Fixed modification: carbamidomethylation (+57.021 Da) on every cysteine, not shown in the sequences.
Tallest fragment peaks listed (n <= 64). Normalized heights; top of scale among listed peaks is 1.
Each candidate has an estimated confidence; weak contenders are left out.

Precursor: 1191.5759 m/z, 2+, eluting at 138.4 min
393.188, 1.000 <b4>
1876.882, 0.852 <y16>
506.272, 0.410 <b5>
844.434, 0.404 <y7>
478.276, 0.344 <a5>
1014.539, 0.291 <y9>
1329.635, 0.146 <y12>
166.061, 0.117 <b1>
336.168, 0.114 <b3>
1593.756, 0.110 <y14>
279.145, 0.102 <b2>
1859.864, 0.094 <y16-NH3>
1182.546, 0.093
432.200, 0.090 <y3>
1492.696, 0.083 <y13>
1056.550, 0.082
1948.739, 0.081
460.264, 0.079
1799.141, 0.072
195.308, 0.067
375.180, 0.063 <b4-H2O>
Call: [Formyl]-HLGGIPWTYAEDAVPTLTPCR
Match confidence: 90%
Modified residues: formylation on the N-terminus | Monoisotopic mass: 2381.1474 Da | Share of listed intensity explained: 90% | Bonds covered: 11 of 20 | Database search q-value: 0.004 | From protein: Cytochrome b-c1 complex subunit 1, mitochondrial (UQCRC1, P31930) | Protein positions: 249-269 | Neutral mass: 2381.137 Da | Order taken from the database: P6-W7, A10-D12, A13-V14, P15-T18, P19-R21

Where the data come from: The sample was prepared from Homo sapiens. Label-free quantitative proteomics of organelle (mitochondria)-enriched fractions of retinal pigment epithelium from human donor eyes, comparing donors without AMD (Minnesota Grading System stage 1) with donors with early AMD (stage 2). The aim is to find dysregulation of the RPE mitochondrial proteome during the transition from healthy aging to early AMD. The sample: material: retinal pigment epithelium, organelle-enriched fraction; clinical group: no AMD (Minnesota Grading System stage 1). Proteins were subjected to digestion with trypsin. Spectra from Orbitrap Fusion Lumos.